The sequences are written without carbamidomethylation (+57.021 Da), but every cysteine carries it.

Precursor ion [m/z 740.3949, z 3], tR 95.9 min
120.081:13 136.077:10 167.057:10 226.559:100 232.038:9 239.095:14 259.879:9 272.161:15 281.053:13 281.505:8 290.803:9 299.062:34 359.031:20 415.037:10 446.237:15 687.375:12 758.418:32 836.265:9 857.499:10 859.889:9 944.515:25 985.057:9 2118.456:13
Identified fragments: 446.237 = y4, 687.375 = y6 +QI, 758.418 = y7 +A, 944.515 = y9 +SV, 272.161 = b3 +TGI
Interpretation: TGIIQMVSSASSLSVAQIAEAR - 90%
Mods: none
Formula: C93H163N27O33S
Precursor mass error: +0.1 ppm
Residues the ladder does not order: T1-I3, I4-L13, S14-V15, Q17-I18, A19-R22

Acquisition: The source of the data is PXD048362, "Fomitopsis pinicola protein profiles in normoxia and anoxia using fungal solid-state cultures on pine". The sample comes from Fomitopsis pinicola. Cleaved with trypsin. The instrument used was Orbitrap Exploris 480.